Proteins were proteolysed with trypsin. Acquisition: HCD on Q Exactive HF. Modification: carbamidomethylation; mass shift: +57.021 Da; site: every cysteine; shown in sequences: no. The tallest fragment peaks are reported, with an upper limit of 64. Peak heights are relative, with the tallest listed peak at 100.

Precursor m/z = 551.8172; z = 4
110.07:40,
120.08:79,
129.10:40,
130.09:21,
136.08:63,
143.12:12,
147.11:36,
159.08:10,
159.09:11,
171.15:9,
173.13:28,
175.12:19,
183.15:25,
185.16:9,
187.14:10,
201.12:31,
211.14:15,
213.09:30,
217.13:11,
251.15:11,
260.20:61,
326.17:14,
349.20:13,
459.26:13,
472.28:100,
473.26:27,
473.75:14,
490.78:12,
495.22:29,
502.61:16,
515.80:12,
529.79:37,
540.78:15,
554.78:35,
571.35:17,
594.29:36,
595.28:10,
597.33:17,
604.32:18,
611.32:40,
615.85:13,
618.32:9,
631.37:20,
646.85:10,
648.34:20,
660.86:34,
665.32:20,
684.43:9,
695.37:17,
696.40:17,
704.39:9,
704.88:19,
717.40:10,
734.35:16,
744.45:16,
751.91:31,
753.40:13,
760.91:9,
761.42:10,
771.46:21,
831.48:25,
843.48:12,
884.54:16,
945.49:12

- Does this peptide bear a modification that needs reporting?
  No, none to report.

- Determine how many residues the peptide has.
  19 amino acid residues.

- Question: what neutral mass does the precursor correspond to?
  The expression (m/z − 1.00728) × 4 evaluates to 2203.240 Da.

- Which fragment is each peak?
  110.07 is imm. H, 129.10 is y1-H2O, 130.09 is y1-NH3, 136.08 is imm. Y, 147.11 is y1, 173.13 is internal TV-CO, 183.15 is a2, 201.12 is internal TV, 211.14 is b2, 213.09 is internal PD, 260.20 is y2, 326.17 is internal PDL, 472.28 is y4, 529.79 is b9(2+), 571.35 is y5, 611.32 is b10(2+), 660.86 is b11(2+), 684.43 is y6, 696.40 is b6, 717.40 is b12(2+), 751.91 is b13-H2O(2+), 760.91 is b13(2+), 761.42 is b13(2+) iso1, 771.46 is y7, 884.54 is y8

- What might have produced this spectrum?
  LPETVRPQHYVLSLVPDLK
ID confidence: near certain
Another precursor seems to contribute: HLDEVASASLEELIK (3+), giving 251.15 is b2, 495.22 is b4, 594.29 is b5, 631.37 is y5, 665.32 is b6, 744.45 is y6, 831.48 is y7